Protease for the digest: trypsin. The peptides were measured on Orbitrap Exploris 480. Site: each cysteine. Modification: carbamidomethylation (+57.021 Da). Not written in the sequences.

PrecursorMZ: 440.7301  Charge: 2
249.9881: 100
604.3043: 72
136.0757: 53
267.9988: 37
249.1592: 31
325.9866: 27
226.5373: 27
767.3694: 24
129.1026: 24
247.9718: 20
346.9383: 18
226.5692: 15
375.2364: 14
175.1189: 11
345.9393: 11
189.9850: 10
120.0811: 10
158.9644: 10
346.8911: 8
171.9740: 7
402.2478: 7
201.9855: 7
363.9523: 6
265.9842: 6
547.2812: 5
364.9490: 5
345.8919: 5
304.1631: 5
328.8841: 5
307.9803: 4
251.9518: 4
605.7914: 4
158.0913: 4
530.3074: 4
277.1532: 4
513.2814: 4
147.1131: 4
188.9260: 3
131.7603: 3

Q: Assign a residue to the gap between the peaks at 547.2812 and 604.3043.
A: The peaks are 57.0231 apart, matching glycine (G) with residue mass 57.0215.

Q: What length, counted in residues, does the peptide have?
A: Residue count: 8.

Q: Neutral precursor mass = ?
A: The expression (m/z − 1.00728) × 2 evaluates to 879.446 Da.

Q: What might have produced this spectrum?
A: LYGGDLSR
Match confidence: confident, 98%

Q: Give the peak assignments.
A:
175.1189 → y1 +R
375.2364 → y3 +LS
547.2812 → y5 +GD
604.3043 → y6 +G
767.3694 → y7 +Y
277.1532 → b2 +LY
158.0913 → y1-NH3
249.1592 → a2
136.0757 → immonium Y

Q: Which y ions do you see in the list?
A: y1, y3, y5, y6 and y7.

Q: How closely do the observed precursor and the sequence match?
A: The m/z should be 440.7298 in theory, so the error is +0.7 ppm.